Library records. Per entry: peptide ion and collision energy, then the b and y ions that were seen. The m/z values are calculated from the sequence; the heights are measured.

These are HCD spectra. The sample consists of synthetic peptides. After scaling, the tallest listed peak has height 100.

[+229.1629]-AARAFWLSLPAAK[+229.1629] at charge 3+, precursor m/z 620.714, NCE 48
447.3128 / 100 = y_2
376.2757 / 93 = y_1
615.4027 / 87 = y_4
518.3500 / 84 = y_3
264.6764 / 34 = b_3²⁺
466.7688 / 32 = b_6²⁺
301.2073 / 31 = b_1
372.2444 / 27 = b_2
373.7292 / 23 = b_5²⁺
566.8269 / 22 = b_8²⁺
523.3109 / 18 = b_7²⁺
528.3455 / 16 = b_3
308.2050 / 10 = y_4²⁺
746.4510 / 10 = b_5
932.5304 / 8 = b_6
1132.6465 / 6 = b_8
599.3827 / 5 = b_4
623.3689 / 5 = b_9²⁺
1045.6145 / 5 = b_7
728.4868 / 4 = y_5
815.5188 / 4 = y_6

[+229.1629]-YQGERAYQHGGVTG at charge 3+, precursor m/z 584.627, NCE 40
613.3118 / 100 = b_8²⁺
738.8627 / 15 = b_11²⁺
177.0870 / 14 = y_2
549.2825 / 14 = b_7²⁺
681.8412 / 6 = b_9²⁺
710.3520 / 6 = b_10²⁺
432.2323 / 4 = b_5²⁺
393.2336 / 3 = b_1
467.7508 / 3 = b_6²⁺
707.3562 / 3 = b_4
521.2921 / 2 = b_2
578.3136 / 2 = b_3
1097.5577 / 2 = b_7
1225.6163 / 2 = b_8

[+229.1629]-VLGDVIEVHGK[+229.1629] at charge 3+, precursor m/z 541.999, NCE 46
614.3711 / 100 = b_4
433.2972 / 67 = y_2
713.4395 / 33 = b_5
285.6817 / 21 = y_3²⁺
329.2386 / 20 = b_1
570.3561 / 18 = y_3
376.2757 / 11 = y_1
442.3227 / 9 = b_2
826.5236 / 8 = b_6
499.3441 / 6 = b_3
955.5662 / 5 = b_7
669.4245 / 4 = y_4

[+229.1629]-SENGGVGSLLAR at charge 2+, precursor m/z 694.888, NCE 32
175.1190 / 100 = y_1
1030.5366 / 58 = b_9
917.4526 / 56 = b_8
1143.6207 / 53 = b_10
943.5320 / 46 = y_10
1214.6578 / 46 = b_11
446.2448 / 42 = b_2
674.3307 / 41 = b_5
829.4890 / 36 = y_9
317.2022 / 31 = b_1
1072.5746 / 28 = y_11
773.3991 / 26 = b_6
560.2878 / 24 = b_3
830.4205 / 23 = b_7
246.1561 / 13 = y_2
616.3777 / 12 = y_6
772.4676 / 12 = y_8
559.3562 / 10 = y_5

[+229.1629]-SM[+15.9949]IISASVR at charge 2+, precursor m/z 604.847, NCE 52
175.1190 / 100 = y_1
317.2022 / 41 = b_1
432.2565 / 20 = y_4
464.2376 / 15 = b_2
274.1874 / 14 = y_2
519.2885 / 10 = y_5
632.3726 / 8 = y_6
577.3217 / 7 = b_3
745.4567 / 7 = y_7
361.2194 / 6 = y_3
690.4058 / 2 = b_4
777.4378 / 1 = b_5

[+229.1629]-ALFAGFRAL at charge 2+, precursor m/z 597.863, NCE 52
301.2073 / 100 = b_1
414.2914 / 89 = b_2
561.3598 / 62 = b_3
632.3969 / 29 = b_4
689.4184 / 23 = b_5
132.1019 / 12 = y_1
203.1390 / 6 = y_2
359.2401 / 5 = y_3
634.3671 / 5 = y_6
781.4355 / 5 = y_7
506.3085 / 4 = y_4
563.3300 / 2 = y_5
836.4868 / 2 = b_6
894.5196 / 2 = y_8

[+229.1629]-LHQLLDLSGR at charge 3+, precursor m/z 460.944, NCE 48
343.2543 / 100 = b_1
480.3132 / 53 = b_2
432.2565 / 33 = y_4
175.1190 / 19 = y_1
240.6602 / 19 = b_2²⁺
304.6895 / 15 = b_3²⁺
319.1725 / 12 = y_3
547.2834 / 12 = y_5
608.3718 / 6 = b_3
660.3675 / 6 = y_6
232.1404 / 5 = y_2
773.4516 / 2 = y_7

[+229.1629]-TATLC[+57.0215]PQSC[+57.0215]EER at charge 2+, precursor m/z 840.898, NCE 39
175.1190 / 100 = y_1
503.3027 / 96 = b_3
331.2179 / 88 = b_1
776.4174 / 81 = b_5
304.1616 / 76 = y_2
402.2550 / 67 = b_2
616.3867 / 67 = b_4
905.3782 / 48 = y_7
1065.4088 / 20 = y_8
680.2668 / 16 = y_5
1350.5776 / 16 = y_11
1279.5405 / 13 = y_10
1178.4929 / 12 = y_9
433.2041 / 10 = y_3
593.2348 / 9 = y_4
1001.5287 / 9 = b_7
1506.6766 / 5 = b_11
808.3254 / 3 = y_6
1088.5608 / 3 = b_8
1377.6340 / 2 = b_10
533.2081 / 1 = y_8²⁺
1248.5914 / 1 = b_9

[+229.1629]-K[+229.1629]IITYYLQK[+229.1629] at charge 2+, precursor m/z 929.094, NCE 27
376.2757 / 100 = y_1
587.4281 / 90 = b_1
504.3343 / 65 = y_2
813.5963 / 56 = b_3
700.5121 / 53 = b_2
1044.5928 / 51 = y_6
1270.7609 / 42 = y_8
617.4184 / 41 = y_3
1157.6768 / 39 = y_7
780.4817 / 37 = y_4
914.6439 / 29 = b_4
943.5450 / 26 = y_5
1353.8546 / 26 = b_7
1481.9132 / 26 = b_8
1077.7073 / 23 = b_5
741.4603 / 21 = b_8²⁺
1240.7705 / 20 = b_6
677.4310 / 13 = b_7²⁺

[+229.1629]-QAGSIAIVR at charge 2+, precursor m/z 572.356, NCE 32
757.4406 / 100 = b_6
870.5247 / 76 = b_7
786.4832 / 64 = y_8
175.1190 / 60 = y_1
969.5930 / 38 = b_8
358.2288 / 35 = b_1
686.4034 / 35 = b_5
573.3194 / 26 = b_4
715.4461 / 23 = y_7
429.2659 / 11 = b_2
658.4246 / 6 = y_6
274.1874 / 5 = y_2
458.3085 / 4 = y_4
571.3926 / 4 = y_5
486.2874 / 3 = b_3

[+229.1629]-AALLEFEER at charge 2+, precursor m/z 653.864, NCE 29
304.1616 / 100 = y_2
1003.5662 / 81 = b_7
727.4551 / 70 = b_5
175.1190 / 49 = y_1
580.2725 / 41 = y_4
1132.6088 / 32 = b_8
598.4125 / 24 = b_4
1006.5204 / 24 = y_8
301.2073 / 22 = b_1
485.3285 / 22 = b_3
874.5236 / 22 = b_6
372.2444 / 16 = b_2
822.3992 / 14 = y_6
935.4833 / 14 = y_7
709.3151 / 8 = y_5